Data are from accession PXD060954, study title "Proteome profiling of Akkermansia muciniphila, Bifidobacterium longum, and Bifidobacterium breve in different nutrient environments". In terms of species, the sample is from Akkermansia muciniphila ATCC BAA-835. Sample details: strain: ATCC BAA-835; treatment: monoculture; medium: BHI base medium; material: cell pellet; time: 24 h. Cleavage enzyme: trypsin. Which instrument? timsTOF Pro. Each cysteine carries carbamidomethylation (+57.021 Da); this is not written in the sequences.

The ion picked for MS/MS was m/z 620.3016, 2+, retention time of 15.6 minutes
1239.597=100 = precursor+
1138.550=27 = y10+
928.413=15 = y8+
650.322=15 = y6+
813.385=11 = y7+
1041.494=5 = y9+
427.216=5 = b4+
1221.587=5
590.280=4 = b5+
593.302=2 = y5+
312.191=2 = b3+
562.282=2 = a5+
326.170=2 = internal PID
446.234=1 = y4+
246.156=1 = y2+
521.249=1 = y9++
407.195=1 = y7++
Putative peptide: TPIDYGFAEAR
Conf.: 99%
Also possible: none
Chemical formula: C56H82N14O18
Theoretical neutral mass: 1238.5932 Da
Error: -3.6 ppm
Intensity explained: 98%
Bonds covered: 8 of 10
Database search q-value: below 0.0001
Taxon: Akkermansia muciniphila